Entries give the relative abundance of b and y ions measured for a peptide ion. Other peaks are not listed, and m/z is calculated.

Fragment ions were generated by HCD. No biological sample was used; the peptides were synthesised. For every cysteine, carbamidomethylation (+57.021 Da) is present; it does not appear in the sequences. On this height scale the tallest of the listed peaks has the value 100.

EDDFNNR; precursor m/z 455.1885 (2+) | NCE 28
(175.119,23) [y1] (289.162,31) [y2] (403.205,100) [y3]
(550.273,32) [y4] (665.300,44) [y5] (780.327,35) [y6]

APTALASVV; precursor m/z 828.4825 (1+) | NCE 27
(169.097,2) [b2] (217.155,1) [y2] (270.145,16) [b3]
(304.187,1) [y3] (341.182,32) [b4] (375.224,1) [y4]
(454.266,100) [b5] (488.308,5) [y5] (525.303,99) [b6]
(559.345,3) [y6] (612.335,44) [b7] (660.393,1) [y7]
(711.404,45) [b8] (757.445,3) [y8]

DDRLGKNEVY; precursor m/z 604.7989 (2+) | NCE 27
(182.081,11) [y1] (231.061,2) [b2] (281.150,12) [y2]
(387.162,8) [b3] (400.206,6) [b7 2+] (464.728,44) [b8 2+]
(489.772,12) [y8 2+] (514.262,100) [b9 2+] (524.235,1) [y4]
(547.285,29) [y9 2+] (557.268,9) [b5] (652.330,1) [y5]
(685.363,16) [b6] (709.352,1) [y6] (799.406,6) [b7]
(822.436,1) [y7] (928.448,13) [b8] (1027.517,3) [b9]